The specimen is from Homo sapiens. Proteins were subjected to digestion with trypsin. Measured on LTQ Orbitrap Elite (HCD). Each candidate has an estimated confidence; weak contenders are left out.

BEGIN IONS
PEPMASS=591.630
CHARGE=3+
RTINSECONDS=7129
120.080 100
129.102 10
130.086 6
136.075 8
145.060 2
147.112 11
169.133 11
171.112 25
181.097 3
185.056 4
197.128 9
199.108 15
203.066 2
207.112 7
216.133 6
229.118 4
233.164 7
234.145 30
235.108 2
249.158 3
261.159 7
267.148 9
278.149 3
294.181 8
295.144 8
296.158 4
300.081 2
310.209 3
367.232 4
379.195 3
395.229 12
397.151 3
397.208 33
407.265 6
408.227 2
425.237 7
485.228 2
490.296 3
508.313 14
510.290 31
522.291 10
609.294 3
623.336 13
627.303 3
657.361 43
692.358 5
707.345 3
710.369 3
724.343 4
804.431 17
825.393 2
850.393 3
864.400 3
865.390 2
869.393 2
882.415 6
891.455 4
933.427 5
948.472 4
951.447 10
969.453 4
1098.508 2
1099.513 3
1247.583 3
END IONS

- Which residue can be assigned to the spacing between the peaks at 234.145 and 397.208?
  The interval measures 163.063 and matches tyrosine (Y), residue mass 163.063.

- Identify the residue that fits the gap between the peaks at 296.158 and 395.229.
  Observed 99.071, residue mass 99.068, matched to valine (V).

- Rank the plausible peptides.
  TPPVLDSDGSFFLYSK
Confidence: high, 98%

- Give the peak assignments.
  {"imm(F)": 120.080, "y1-H2O": 129.102, "y1-NH3": 130.086, "imm(Y)": 136.075, "internal GS": 145.060, "y1": 147.112, "internal PV-CO": 169.133, "a2": 171.112, "b2-H2O": 181.097, "internal DS-H2O": 185.056, "internal PV": 197.128, "b2": 199.108, "internal DS": 203.066, "internal SF-CO": 207.112, "y2-H2O": 216.133, "internal LD": 229.118, "internal FL-CO": 233.164, "y2": 234.145, "internal SF": 235.108, "internal FL": 261.159, "internal FF-CO": 267.148, "b3-H2O": 278.149, "internal PPV": 294.181, "internal FF": 295.144, "b3": 296.158, "internal PVL": 310.209, "a4": 367.232, "y3-H2O": 379.195, "b4": 395.229, "y3": 397.208, "internal PPVL": 407.265, "internal FFL": 408.227, "internal PVLD": 425.237, "b5-H2O": 490.296, "b5": 508.313, "y4": 510.290, "internal PPVLD": 522.291, "b6": 623.336, "y5": 657.361, "b7-H2O": 692.358, "b7": 710.369, "y6": 804.431, "b8": 825.393, "b9-H2O": 864.400, "b9": 882.415, "y7": 891.455, "y8": 948.472, "b10-H2O": 951.447, "b10": 969.453, "b11-H2O": 1098.508, "b11-H2O 13C": 1099.513}